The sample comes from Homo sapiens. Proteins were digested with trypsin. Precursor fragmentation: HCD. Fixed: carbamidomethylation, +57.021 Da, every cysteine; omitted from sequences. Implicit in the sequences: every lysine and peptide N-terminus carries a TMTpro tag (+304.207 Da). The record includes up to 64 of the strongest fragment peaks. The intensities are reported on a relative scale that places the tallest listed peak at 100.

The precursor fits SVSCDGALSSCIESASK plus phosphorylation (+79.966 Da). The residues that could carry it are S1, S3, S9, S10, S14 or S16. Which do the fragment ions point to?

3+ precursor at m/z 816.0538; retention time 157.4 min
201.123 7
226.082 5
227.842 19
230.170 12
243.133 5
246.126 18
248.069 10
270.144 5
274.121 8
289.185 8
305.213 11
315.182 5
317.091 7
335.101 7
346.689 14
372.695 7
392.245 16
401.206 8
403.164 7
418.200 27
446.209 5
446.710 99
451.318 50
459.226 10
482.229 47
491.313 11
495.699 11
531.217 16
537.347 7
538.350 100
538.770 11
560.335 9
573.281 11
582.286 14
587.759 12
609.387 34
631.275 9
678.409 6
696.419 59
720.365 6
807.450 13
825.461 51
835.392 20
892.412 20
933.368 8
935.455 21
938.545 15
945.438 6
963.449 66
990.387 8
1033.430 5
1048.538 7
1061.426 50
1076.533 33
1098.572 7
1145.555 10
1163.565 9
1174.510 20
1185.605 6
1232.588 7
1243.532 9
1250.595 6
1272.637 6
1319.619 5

Result: site S3, SVS(ph)CDGALSSCIESASK. b1 at 392.245 and b2 at 491.313 can be matched with the modification on S3, but not with it on S1. Fits S3, not S9: b6 at 990.387, b7 at 1061.426 and b8 at 1174.510. S3 accounts for b6 at 990.387, b7 at 1061.426 and b8 at 1174.510, which S10 cannot do.

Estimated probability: 99%
Assignments:
y1	451.318
y2	538.350
y3	609.387
y4	696.419
y5	825.461
y6	938.545
y7	1098.572
y8	1185.605
y9	1272.637
b1	392.245
b2	491.313
b5	933.368
b6	990.387
b7	1061.426
b8	1174.510
y4-H2O	678.409
y5-H2O	807.450
b3-H3PO4	560.335
b4-H3PO4	720.365
b5-H3PO4	835.392
b6-H3PO4	892.412
b7-H3PO4	963.449
b8-H3PO4	1076.533
b9-H3PO4	1163.565
b9-H2O	1243.532
b10-H3PO4	1250.595
a7	1033.430
int. LS	201.123
int. IE	243.133
int. CI-CO	246.126
int. SC	248.069
int. CI	274.121
int. SSC-H2O	317.091
int. SSC	335.101
int. CIE	403.164
intact tag	305.213